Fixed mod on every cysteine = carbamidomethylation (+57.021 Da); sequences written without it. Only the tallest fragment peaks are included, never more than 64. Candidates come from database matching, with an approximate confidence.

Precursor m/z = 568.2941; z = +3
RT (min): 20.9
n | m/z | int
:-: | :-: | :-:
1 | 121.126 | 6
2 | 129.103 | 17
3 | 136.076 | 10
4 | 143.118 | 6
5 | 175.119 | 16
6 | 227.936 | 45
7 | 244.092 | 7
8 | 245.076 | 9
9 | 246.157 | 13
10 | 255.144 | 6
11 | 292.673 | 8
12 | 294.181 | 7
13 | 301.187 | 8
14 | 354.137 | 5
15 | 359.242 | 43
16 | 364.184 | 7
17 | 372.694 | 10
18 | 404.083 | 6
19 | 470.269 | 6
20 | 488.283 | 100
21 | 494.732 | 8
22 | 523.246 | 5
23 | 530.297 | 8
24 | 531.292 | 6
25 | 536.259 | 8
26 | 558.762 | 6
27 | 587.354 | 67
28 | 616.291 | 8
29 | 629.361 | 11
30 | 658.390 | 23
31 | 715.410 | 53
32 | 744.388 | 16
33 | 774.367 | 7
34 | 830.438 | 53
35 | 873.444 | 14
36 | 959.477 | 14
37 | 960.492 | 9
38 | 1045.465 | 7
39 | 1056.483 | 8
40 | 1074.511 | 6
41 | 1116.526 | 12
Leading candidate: KGKSEVDEN[+0.9840]GAVEIAR, probability 0.99
Calculated monoisotopic mass: 1701.8533 Da
Explained intensity: 77%
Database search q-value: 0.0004
Neutral mass: 1701.860 Da
Peaks accounted for:
y4 488.283
y5 587.354
y7 715.410
y8 830.438
y3 359.242
y6 658.390
y1 175.119
b7 744.388
b8 873.444
y9 959.477
y2 246.157
b11 1116.526
b6 629.361
b7++ 372.694
internal DE 245.076
b5 530.297
y10-H2O 1056.483
b9++ 494.732
b7-NH3++ 364.184
y5++ 294.181
b10 1045.465
internal N[+0.9840]GA 244.092
y4-H2O 470.269
y10 1074.511
b11++ 558.762
b10++ 523.246

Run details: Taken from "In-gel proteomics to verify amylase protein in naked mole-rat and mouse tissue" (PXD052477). Species in the dataset: Mus musculus and Heterocephalus glaber. The study asks how naked mole-rat hearts handle glycogen under anoxia and whether amylase protein is present in naked mole-rat and mouse organs. Heart, liver and brain homogenates from both species were separated by SDS-PAGE, and bands in the expected amylase size ranges were excised and analysed by proteomics to verify amylase. Sample details: extract: in-gel tryptic digest. Digest: trypsin. Fragmentation: HCD; instrument: Orbitrap Exploris 480.